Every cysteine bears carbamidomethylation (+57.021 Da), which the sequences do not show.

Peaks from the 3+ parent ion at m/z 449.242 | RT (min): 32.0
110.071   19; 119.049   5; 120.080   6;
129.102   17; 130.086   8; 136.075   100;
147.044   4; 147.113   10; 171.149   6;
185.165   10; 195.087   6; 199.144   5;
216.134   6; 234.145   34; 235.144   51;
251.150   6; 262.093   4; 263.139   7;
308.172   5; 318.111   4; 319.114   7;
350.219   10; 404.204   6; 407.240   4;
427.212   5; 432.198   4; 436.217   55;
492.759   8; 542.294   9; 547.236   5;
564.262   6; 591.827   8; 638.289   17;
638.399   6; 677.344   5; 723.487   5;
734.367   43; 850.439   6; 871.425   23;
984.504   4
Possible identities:
  YVVIHGIQSDSK, probability 99%
Theoretical neutral mass: 1344.7038 Da
Backbone bonds with an ion: 9 of 11
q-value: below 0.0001
From protein: Photosynthetic NDH subunit of subcomplex B 1 (KIW84_076945, A0A9D4VZ51)
Location: 314-325
Assignments: 136.08 = imm. Y, 436.22 = y8^2, 235.14 = a2, 734.37 = y7, 234.15 = y2, 871.43 = y8, 110.07 = imm. H, 129.10 = y1-H2O, 147.11 = y1, 350.22 = int(VIH), 542.29 = y10^2, 492.76 = y9^2, 130.09 = y1-NH3, 591.83 = y11^2, 263.14 = b2, 171.15 = int(VV-CO), 564.26 = y5, 251.15 = int(IH), 195.09 = int(HG), 216.13 = y2-H2O, 547.24 = y5-NH3, 199.14 = int(VV), 308.17 = int(IHG), 677.34 = y6, 427.21 = y8-H2O^2, 407.24 = int(VIHG), 984.50 = y9

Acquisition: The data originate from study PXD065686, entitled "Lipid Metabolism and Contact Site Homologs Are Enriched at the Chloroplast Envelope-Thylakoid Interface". Sampled organism(s): Lathyrus oleraceus. Sample details: material: chloroplast membrane fraction; extract: sucrose gradient membrane fraction, in-gel tryptic digest. Proteins were subjected to digestion with trypsin. Acquisition instrument: Orbitrap Eclipse.